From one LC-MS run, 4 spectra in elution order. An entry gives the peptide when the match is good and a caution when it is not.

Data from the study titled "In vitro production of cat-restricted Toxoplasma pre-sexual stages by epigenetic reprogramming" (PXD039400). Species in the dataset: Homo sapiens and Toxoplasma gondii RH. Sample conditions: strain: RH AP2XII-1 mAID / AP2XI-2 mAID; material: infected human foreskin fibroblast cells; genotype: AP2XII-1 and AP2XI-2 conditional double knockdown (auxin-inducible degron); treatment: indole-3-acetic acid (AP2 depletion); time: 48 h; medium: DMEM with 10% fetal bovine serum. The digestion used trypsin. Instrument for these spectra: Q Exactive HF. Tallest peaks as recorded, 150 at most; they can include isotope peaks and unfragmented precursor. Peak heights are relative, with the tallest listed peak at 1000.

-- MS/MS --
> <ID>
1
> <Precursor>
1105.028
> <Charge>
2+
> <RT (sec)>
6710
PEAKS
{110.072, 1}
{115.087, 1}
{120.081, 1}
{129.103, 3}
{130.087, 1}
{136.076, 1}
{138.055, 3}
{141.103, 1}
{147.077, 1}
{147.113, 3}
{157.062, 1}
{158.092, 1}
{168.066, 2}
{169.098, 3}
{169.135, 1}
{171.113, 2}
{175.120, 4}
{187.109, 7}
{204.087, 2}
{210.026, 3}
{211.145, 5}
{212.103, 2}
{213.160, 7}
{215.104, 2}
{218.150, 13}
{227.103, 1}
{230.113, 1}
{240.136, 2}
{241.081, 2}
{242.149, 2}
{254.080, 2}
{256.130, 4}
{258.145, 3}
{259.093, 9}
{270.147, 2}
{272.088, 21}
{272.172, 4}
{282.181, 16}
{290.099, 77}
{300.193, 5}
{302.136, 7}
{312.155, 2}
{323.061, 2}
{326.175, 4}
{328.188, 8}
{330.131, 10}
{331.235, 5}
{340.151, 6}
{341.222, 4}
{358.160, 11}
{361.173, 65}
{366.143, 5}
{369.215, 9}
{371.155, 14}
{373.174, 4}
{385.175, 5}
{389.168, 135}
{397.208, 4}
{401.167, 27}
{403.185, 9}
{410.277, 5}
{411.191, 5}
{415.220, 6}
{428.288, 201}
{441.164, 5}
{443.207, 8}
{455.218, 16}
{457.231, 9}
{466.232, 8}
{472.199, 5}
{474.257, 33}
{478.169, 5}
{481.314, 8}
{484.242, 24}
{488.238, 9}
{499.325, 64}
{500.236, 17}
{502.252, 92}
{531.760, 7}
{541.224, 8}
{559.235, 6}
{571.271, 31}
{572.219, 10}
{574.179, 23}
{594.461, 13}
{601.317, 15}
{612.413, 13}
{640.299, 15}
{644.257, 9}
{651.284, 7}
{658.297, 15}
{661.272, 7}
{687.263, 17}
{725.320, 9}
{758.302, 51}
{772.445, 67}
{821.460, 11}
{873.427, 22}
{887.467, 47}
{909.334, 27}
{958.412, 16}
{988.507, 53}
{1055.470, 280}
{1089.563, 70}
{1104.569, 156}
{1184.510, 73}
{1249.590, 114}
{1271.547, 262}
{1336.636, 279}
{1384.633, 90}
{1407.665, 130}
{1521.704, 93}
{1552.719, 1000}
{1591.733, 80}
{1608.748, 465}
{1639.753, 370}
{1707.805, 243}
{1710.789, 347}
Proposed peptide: SSDVIVSNASC(+57.02)TTN(+0.98)C(+57.02)LAPLAK [near certain, 99%]
Peak annotations:
ion	m/z
y1-H2O	129.10
y1-NH3	130.09
int(AP-CO)	141.10
a2	147.08
y1	147.11
b2-H2O	157.06
int(AP)	169.10
int(VS)	187.11
int(PL)	211.15
int(VI)	213.16
int(DV)	215.10
y2	218.15
b3-H2O	272.09
int(LAP)	282.18
b3	290.10
int(IVS)	300.19
int(SDV)	302.14
int(DVI)	328.19
y3	331.24
a4	361.17
b4-H2O	371.16
b4	389.17
y4-H2O	410.28
int(SDVI)	415.22
y4	428.29
a5	474.26
b5-H2O	484.24
y5	499.33
b5	502.25
b6	601.32
y6	612.41
y7	772.45
b9	873.43
y8	887.47
y9	988.51
y10	1089.56
y11	1249.59
y12	1336.64
y13	1407.67
y14	1521.70
y15	1608.75
y16	1707.81

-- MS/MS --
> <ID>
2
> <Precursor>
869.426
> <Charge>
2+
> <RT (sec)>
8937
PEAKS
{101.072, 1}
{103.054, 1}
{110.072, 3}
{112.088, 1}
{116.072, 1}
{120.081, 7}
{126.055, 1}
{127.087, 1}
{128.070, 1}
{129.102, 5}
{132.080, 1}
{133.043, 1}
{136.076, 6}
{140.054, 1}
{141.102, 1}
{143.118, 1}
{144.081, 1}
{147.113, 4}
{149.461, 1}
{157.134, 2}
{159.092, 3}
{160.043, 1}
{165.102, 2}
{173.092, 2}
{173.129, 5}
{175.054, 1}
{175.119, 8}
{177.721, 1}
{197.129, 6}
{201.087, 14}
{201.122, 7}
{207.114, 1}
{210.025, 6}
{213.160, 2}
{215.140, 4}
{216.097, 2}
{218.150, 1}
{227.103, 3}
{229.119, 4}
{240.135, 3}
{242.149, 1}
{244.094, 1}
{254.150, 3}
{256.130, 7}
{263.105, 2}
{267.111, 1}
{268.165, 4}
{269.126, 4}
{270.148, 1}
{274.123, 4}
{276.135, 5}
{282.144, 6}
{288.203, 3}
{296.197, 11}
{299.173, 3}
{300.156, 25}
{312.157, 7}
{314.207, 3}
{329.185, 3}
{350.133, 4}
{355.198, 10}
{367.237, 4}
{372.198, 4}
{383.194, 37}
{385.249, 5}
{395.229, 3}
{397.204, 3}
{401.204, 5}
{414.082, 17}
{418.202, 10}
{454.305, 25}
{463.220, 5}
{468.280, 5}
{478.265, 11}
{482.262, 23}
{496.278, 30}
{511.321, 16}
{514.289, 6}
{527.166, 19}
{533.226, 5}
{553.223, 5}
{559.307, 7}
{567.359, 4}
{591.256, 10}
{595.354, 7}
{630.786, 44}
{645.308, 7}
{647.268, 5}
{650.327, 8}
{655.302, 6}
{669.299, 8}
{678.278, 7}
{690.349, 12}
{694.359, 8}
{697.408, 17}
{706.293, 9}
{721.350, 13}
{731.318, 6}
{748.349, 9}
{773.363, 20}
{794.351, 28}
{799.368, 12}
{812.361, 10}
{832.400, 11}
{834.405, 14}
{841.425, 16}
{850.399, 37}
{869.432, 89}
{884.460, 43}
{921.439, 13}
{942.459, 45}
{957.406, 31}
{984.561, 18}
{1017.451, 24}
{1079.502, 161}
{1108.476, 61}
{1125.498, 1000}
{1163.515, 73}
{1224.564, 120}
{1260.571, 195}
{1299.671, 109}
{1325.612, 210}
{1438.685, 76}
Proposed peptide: EAVITVPAYFNDS(+27.99)QR [very likely, 85%]; or other [long shot, 15%]
Peak annotations:
ion	m/z
Imm-Q	101.07
Imm-R-NH3	112.09
Imm-F	120.08
Imm-Y	136.08
a2	173.09
int(TV-CO)	173.13
y1	175.12
int(VP)	197.13
b2	201.09
int(TV)	201.12
int(VI)	213.16
int(IT)	215.14
int(S(+27.99)Q-CO)	216.10
int(S(+27.99)Q)	244.09
int(VPA)	268.17
b3-H2O	282.14
int(VIT-H2O)	296.20
b3	300.16
int(VIT)	314.21
b4-H2O	395.23
y3	418.20
b5-H2O	496.28
b5	514.29
y4	533.23
y5	647.27
y6	794.35
y7	957.41
y9-NH3	1108.48
y9	1125.50
y10	1224.56
y11	1325.61
y12	1438.69

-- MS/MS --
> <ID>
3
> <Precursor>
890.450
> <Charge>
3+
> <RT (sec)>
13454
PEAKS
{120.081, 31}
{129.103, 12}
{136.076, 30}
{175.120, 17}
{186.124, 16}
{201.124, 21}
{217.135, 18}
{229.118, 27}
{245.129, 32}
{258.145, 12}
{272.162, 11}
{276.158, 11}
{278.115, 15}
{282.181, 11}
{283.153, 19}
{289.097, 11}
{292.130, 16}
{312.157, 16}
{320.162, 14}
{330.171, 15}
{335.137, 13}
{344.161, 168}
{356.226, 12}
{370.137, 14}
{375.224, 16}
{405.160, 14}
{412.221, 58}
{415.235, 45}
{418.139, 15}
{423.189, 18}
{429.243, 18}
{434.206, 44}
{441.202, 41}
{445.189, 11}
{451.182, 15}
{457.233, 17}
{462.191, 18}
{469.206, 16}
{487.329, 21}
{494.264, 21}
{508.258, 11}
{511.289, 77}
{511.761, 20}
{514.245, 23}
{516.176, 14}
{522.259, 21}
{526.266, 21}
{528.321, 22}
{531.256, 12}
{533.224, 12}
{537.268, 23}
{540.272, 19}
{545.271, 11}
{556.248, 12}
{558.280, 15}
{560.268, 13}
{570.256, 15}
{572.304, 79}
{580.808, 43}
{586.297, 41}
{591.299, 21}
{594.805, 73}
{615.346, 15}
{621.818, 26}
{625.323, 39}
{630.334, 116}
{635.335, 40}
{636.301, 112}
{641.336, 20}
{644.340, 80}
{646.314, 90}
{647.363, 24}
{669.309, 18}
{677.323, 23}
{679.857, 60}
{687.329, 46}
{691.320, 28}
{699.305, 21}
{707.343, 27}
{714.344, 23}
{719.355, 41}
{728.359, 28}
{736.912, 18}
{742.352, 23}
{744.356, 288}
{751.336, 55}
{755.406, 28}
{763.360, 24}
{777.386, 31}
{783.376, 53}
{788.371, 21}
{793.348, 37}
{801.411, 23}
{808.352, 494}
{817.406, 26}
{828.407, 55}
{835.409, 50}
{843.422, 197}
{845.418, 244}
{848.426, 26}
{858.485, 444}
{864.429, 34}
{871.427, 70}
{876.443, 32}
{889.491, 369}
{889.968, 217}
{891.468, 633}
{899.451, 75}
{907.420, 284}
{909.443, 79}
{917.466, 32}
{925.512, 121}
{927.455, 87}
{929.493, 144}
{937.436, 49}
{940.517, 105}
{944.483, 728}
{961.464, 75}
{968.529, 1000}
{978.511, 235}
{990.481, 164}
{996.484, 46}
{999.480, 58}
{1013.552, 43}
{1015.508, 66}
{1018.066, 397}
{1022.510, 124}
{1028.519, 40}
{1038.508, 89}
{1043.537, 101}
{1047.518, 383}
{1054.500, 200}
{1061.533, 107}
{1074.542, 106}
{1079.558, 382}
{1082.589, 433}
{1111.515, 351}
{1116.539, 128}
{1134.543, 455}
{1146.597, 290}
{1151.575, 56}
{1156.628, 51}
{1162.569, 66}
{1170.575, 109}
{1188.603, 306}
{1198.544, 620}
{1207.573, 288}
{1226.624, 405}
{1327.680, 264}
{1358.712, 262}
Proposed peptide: VGYNPEK(+57.02)VPFVAISGFVGDNM(+15.99)VEK [likely, 70%]; or VGYNPE(+57.02)KVPFVAISGFVGDNM(+15.99)VEK [long shot, 5%]; or other [long shot, 25%]
These differ only in where the modification sits.
Peak annotations (top candidate):
ion	m/z
Imm-F	120.08
a2	129.10
Imm-Y	136.08
y2-H2O	258.15
int(AIS)	272.16
y2	276.16
int(SGF)	292.13
b3	320.16
int(GYN)	335.14
y3	375.22
int(PEK(+57.02))	412.22
int(PFVA)	415.24
b4	434.21
int(PEK(+57.02)V)	511.29
y4	522.26
int(NPEK(+57.02))	526.27
int(PFVAI)	528.32
b5	531.26
y5-CH4SO	572.30
b10-NH3++	586.30
b10++	594.81
int(PFVAIS)	615.35
b11-H2O++	635.34
y5	636.30
b11++	644.34
b12++	679.86
y6-CH4SO	687.33
y7-CH4SO	744.36
y6	751.34
int(PEK(+57.02)VPF)	755.41
y7	808.35
y8-CH4SO	843.42
b7	845.42
y8	907.42
b8-NH3	927.46
b8	944.48
y10-CH4SO	1047.52
y9	1054.50
y19-NH3++	1061.53
b20++	1074.54
y10	1111.52
y11-CH4SO	1134.54
b10	1188.60
y11	1198.54
b12	1358.71

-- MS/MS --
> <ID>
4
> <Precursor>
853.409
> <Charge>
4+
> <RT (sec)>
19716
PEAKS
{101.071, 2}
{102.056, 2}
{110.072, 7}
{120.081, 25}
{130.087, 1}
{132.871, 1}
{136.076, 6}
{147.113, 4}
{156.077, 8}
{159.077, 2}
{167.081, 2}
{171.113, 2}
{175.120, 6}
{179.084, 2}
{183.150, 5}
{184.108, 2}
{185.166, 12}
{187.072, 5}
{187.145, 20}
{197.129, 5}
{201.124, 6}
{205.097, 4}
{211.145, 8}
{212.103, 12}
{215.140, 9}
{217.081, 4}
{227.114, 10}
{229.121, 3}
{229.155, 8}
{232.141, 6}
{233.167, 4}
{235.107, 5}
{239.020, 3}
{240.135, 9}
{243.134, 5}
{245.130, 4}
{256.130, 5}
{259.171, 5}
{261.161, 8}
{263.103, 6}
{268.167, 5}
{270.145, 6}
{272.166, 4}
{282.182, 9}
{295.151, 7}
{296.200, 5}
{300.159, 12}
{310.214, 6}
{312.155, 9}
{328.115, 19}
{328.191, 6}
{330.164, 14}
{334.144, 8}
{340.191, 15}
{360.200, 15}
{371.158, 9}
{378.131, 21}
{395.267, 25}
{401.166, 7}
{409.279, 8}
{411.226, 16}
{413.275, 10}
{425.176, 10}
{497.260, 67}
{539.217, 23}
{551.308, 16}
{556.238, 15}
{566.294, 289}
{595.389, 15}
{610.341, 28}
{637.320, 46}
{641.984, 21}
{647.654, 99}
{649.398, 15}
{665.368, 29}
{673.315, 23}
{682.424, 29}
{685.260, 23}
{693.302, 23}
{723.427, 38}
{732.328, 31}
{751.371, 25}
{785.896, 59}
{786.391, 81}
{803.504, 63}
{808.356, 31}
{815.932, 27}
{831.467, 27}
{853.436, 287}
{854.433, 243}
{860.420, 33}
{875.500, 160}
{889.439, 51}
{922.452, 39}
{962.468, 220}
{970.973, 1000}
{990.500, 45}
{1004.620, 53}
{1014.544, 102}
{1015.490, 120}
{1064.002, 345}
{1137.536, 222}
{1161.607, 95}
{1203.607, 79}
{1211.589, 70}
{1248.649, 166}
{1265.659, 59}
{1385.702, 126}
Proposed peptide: TLDFDVGEIFFGEPGTN(+0.98)GQHSFYQLIHQGR [very likely, 90%]
Peak annotations:
ion	m/z
Imm-Q	101.07
Imm-E	102.06
Imm-H	110.07
Imm-F	120.08
Imm-Y	136.08
int(GT)	159.08
y1	175.12
int(GE)	187.07
a2	187.15
b2-H2O	197.13
int(FG)	205.10
b2	215.14
int(TN(+0.98))	217.08
y2	232.14
int(SF)	235.11
int(EI)	243.13
int(PGT)	256.13
int(IF)	261.16
int(DF)	263.10
b3-H2O	312.16
b3	330.16
y3	360.20
int(PGTN(+0.98))	371.16
int(DFD)	378.13
int(DVGE)	401.17
y4	497.26
int(PGTN(+0.98)GQ)	556.24
y5	610.34
y17+++	647.65
b6-H2O	673.32
y6	723.43
y13++	785.90
y13++ 13C	786.39
y16++	922.45
y17-NH3++	962.47
y17++	970.97
y8	1014.54
y19++	1064.00
b10	1137.54
y9	1161.61
y10	1248.65
y11	1385.70